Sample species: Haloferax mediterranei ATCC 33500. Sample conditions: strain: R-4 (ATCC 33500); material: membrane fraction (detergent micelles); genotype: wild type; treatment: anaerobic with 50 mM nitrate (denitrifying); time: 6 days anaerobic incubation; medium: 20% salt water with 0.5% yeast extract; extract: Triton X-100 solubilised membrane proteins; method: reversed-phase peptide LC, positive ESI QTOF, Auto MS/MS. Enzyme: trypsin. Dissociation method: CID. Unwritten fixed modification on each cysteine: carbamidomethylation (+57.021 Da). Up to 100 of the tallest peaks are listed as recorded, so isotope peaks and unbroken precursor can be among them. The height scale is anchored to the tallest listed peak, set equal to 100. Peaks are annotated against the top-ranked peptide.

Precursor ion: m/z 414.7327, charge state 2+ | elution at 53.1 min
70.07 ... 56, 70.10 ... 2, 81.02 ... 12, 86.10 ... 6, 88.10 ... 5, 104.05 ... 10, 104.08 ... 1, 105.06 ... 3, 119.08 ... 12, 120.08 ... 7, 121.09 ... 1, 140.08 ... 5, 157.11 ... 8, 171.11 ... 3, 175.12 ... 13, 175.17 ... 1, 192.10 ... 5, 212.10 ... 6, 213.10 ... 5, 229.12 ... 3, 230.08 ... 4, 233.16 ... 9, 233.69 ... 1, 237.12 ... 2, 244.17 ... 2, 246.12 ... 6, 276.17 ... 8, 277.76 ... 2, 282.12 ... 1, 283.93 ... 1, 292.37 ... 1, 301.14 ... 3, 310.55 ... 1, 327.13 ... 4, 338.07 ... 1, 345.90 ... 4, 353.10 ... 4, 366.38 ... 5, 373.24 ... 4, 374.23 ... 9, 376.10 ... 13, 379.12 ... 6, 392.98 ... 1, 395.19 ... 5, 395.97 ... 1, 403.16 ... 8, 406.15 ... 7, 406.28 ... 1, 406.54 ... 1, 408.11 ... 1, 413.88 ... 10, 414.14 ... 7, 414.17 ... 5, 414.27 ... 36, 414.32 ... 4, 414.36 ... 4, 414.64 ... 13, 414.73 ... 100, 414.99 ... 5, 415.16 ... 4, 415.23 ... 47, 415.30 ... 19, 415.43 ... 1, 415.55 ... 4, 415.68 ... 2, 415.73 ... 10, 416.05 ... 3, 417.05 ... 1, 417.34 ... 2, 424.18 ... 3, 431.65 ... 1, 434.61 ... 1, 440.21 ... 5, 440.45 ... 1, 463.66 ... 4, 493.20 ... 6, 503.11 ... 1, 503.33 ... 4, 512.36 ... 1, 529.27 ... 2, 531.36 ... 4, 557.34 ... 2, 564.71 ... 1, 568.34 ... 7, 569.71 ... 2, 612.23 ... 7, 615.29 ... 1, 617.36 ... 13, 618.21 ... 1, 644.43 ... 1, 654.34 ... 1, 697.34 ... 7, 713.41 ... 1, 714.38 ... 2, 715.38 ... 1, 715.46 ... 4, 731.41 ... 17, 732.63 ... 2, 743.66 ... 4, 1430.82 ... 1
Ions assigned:
175.12 → y1 +R
276.17 → y2 +T
617.36 → y5 +DLL
731.41 → y6 +N
212.10 → b2 +PN
327.13 → b3 +D
440.21 → b4 +L
654.34 → b6 +LT
157.11 → y1-H2O
713.41 → y6-H2O
714.38 → y6-NH3
414.73 → prec(2+)
70.07 → immonium P
86.10 → immonium L/I
715.38 → y6-NH3+i
Top hit: PNDLLTR 0.95
Mods: none; Elemental formula: C35H61N11O12; Calculated monoisotopic mass: 827.4501 Da; Precursor error: +0.9 ppm; Intensity explained: 37%; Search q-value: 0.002; Protein match: DUF7847 domain-containing protein (HFX_2203, I3R6N2); Measured neutral mass: 827.451 Da; Order not fixed by the main ion series: none